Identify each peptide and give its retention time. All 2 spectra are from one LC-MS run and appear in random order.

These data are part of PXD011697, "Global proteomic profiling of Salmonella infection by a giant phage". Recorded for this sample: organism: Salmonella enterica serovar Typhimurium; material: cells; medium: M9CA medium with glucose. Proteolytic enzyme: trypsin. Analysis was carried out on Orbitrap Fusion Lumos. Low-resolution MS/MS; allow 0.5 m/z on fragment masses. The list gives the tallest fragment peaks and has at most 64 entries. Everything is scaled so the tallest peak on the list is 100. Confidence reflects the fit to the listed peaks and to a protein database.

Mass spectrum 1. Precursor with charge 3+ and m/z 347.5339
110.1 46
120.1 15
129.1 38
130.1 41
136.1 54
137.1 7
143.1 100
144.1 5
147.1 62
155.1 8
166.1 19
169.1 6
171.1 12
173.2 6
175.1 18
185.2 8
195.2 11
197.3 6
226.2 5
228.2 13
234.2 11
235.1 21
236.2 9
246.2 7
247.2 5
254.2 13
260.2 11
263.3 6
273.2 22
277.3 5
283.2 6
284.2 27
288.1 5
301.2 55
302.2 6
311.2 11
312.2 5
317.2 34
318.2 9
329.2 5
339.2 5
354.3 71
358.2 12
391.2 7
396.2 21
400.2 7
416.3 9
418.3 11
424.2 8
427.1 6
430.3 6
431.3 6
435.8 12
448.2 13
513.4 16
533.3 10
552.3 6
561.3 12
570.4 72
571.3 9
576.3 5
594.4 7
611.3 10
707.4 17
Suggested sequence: AVYHGPVGLK, probability 99%
Ion assignments:
110.1 46 Imm-H
120.1 15 n/a
129.1 38 y1-18
130.1 41 y1-17
136.1 54 Imm-Y
137.1 7 n/a
143.1 100 a2
144.1 5 n/a
147.1 62 y1
155.1 8 n/a
166.1 19 n/a
169.1 6 n/a
171.1 12 b2
173.2 6 n/a
175.1 18 n/a
185.2 8 n/a
195.2 11 n/a
197.3 6 n/a
226.2 5 n/a
228.2 13 n/a
234.2 11 n/a
235.1 21 n/a
236.2 9 n/a
246.2 7 n/a
247.2 5 n/a
254.2 13 n/a
260.2 11 y2
263.3 6 n/a
273.2 22 n/a
277.3 5 n/a
283.2 6 n/a
284.2 27 n/a
288.1 5 n/a
301.2 55 n/a
302.2 6 n/a
311.2 11 n/a
312.2 5 n/a
317.2 34 y3
318.2 9 n/a
329.2 5 n/a
339.2 5 n/a
354.3 71 y7^2
358.2 12 n/a
391.2 7 b8^2
396.2 21 n/a
400.2 7 n/a
416.3 9 y4
418.3 11 n/a
424.2 8 n/a
427.1 6 n/a
430.3 6 n/a
431.3 6 n/a
435.8 12 y8^2
448.2 13 b9^2
513.4 16 y5
533.3 10 n/a
552.3 6 n/a
561.3 12 n/a
570.4 72 y6
571.3 9 y6 isotope
576.3 5 n/a
594.4 7 n/a
611.3 10 n/a
707.4 17 y7
RT: 44.4 min

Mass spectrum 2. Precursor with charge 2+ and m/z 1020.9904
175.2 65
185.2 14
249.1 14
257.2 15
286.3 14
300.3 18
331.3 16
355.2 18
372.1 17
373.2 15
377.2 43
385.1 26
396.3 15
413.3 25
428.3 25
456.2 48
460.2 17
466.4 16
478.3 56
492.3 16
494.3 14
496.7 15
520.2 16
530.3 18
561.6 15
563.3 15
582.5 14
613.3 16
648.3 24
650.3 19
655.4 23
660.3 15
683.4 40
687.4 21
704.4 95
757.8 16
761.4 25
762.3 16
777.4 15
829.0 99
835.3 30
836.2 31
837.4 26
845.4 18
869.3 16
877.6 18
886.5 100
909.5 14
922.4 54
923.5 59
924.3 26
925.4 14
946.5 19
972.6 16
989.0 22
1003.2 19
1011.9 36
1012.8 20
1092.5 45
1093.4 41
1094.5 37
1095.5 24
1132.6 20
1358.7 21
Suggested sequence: (+26)-AGDDAARPEWLEPEFGVR, probability 85%
Ion assignments:
175.2 65 y1
185.2 14 n/a
249.1 14 n/a
257.2 15 y2-17
286.3 14 n/a
300.3 18 n/a
331.3 16 y3
355.2 18 n/a
372.1 17 n/a
373.2 15 n/a
377.2 43 n/a
385.1 26 b4
396.3 15 n/a
413.3 25 n/a
428.3 25 n/a
456.2 48 b5
460.2 17 y4-18
466.4 16 n/a
478.3 56 y4
492.3 16 n/a
494.3 14 n/a
496.7 15 n/a
520.2 16 n/a
530.3 18 n/a
561.6 15 n/a
563.3 15 n/a
582.5 14 n/a
613.3 16 n/a
648.3 24 n/a
650.3 19 n/a
655.4 23 a7
660.3 15 n/a
683.4 40 b7
687.4 21 y6-17
704.4 95 y6
757.8 16 n/a
761.4 25 n/a
762.3 16 n/a
777.4 15 n/a
829.0 99 y14^2
835.3 30 n/a
836.2 31 n/a
837.4 26 n/a
845.4 18 n/a
869.3 16 n/a
877.6 18 n/a
886.5 100 y15^2
909.5 14 b9
922.4 54 n/a
923.5 59 n/a
924.3 26 n/a
925.4 14 n/a
946.5 19 y8
972.6 16 y17^2
989.0 22 n/a
1003.2 19 n/a
1011.9 36 precursor-18^2
1012.8 20 n/a
1092.5 45 n/a
1093.4 41 n/a
1094.5 37 n/a
1095.5 24 n/a
1132.6 20 y9
1358.7 21 y11
RT: 76.0 min